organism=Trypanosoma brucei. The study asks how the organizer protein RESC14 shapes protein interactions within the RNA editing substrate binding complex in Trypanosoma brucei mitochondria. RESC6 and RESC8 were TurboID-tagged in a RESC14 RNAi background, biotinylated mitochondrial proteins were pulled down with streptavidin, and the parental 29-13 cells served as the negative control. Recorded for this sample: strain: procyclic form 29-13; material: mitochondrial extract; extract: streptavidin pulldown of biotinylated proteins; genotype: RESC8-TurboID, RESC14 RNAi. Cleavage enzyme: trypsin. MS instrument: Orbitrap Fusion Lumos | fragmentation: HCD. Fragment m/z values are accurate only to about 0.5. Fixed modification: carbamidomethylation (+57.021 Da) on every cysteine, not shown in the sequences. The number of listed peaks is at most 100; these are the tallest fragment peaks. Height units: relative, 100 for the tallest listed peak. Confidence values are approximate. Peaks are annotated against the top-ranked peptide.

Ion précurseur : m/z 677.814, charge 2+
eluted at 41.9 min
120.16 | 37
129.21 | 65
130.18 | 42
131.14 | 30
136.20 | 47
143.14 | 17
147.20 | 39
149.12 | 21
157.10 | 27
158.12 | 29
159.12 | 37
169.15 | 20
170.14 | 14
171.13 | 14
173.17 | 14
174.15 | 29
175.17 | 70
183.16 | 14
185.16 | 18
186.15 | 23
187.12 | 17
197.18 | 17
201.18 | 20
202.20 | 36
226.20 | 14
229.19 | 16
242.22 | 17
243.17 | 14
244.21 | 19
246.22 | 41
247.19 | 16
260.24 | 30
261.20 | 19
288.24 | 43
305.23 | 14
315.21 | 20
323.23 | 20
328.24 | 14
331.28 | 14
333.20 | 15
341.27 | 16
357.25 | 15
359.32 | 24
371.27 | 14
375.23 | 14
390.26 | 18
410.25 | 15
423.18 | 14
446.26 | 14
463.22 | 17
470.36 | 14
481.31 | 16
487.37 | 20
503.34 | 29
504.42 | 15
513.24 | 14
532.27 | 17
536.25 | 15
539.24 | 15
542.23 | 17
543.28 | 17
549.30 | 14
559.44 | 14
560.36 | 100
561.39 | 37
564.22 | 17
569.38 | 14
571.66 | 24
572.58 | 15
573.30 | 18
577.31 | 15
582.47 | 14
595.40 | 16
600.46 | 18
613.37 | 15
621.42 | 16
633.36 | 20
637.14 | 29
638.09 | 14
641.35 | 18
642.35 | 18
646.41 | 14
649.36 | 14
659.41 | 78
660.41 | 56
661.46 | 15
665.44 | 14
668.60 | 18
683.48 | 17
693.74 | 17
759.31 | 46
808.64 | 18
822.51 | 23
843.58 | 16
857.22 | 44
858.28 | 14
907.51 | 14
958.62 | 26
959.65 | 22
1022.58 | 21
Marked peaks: y1 at 147.20, y2 at 260.24, y3 at 359.32, y4 at 487.37, y5 at 600.46, y7 at 907.51, y8 at 1022.58, b2 at 202.20, b3 at 333.20, y1-H2O at 129.21, y2-H2O at 242.22, y3-H2O at 341.27, b2-NH3 at 185.16, b3-H2O at 315.21, a2 at 174.15, a3 at 305.23
First choice: NSMDCM[Oxidation]LQVIK [highly likely, 90%]
Mods: oxidation on M6 | Formula: C54H95N15O19S3 | Bond coverage: 8 of 10 | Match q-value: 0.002 | Protein: ADP/ATP translocase (Tb10.61.1810, Q388C4) | Taxon: Trypanosoma brucei | Precursor neutral mass: 1353.613 Da | Order not fixed by the main ion series: N1-S2, C5-M6